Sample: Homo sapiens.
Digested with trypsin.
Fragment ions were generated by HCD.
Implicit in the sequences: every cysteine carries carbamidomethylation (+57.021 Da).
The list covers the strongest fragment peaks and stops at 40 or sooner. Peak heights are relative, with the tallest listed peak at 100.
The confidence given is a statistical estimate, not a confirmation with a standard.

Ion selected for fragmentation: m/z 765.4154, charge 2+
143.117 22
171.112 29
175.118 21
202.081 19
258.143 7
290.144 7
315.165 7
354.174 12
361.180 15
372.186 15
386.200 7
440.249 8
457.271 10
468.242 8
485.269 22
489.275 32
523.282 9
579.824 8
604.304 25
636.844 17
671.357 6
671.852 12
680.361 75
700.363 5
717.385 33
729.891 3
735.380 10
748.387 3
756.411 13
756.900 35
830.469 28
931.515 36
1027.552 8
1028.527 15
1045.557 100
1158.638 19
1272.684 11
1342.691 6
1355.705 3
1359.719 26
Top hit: AVSNINTLLDKADR (99%)
Molecular formula: C64H112N20O23
Calculated mass: 1528.8209 Da
Protein: E3 ubiquitin-protein ligase UBR4 (UBR4, Q5T4S7)
Location: 3735-3748
Measured neutral mass: 1528.816 Da
Assignments: 175.118 is y1, 290.144 is y2, 361.180 is y3, 489.275 is y4, 604.304 is y5, 717.385 is y6, 830.469 is y7, 931.515 is y8, 1045.557 is y9, 523.282 is y9++, 1158.638 is y10, 579.824 is y10++, 1272.684 is y11, 636.844 is y11++, 1359.719 is y12, 680.361 is y12++, 729.891 is y13++, 171.112 is b2, 258.143 is b3, 372.186 is b4, 485.269 is b5, 700.363 is b7, 1355.705 is b13, 1027.552 is y9-H2O, 1028.527 is y9-NH3, 1342.691 is y12-NH3, 671.357 is y12-H2O++, 671.852 is y12-NH3++, 354.174 is b4-H2O, 468.242 is b5-NH3, 143.117 is a2, 457.271 is a5, 756.411 is precursor-H2O++, 756.900 is precursor-NH3++, 202.081 is internal SN, 315.165 is internal SNI